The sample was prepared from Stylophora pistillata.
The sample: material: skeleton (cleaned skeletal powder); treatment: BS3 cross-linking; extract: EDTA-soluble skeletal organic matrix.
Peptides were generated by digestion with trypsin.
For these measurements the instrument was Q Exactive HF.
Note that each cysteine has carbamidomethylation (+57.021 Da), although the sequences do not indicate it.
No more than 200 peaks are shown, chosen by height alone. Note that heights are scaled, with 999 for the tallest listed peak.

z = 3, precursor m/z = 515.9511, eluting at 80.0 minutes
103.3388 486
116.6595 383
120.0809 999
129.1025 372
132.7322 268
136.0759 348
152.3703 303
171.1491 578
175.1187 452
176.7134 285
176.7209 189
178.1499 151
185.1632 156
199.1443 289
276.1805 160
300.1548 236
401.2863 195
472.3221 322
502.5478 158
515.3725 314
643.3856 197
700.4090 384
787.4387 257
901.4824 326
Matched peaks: 175.1187 (y1 +R), 401.2863 (y3 +IL), 472.3221 (y4 +A), 643.3856 (y6 +GN), 700.4090 (y7 +G), 787.4387 (y8 +S), 901.4824 (y9 +N), 199.1443 (b2 +VV), 171.1491 (a2), 300.1548 (int VEA), 120.0809 (F immonium)
Best candidate: VVEAFVNSGGNAILR (prob. 99%)
PTMs: none
Molecular formula: C68H112N20O21
Calculated mass: 1544.8311 Da
Precursor mass error: +0.2 ppm
Matched intensity: 54%
Backbone bonds with an ion: 8 of 14
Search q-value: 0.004
Measured neutral mass: 1544.831 Da
Order not shown by the fragments: E3-V6, G10-N11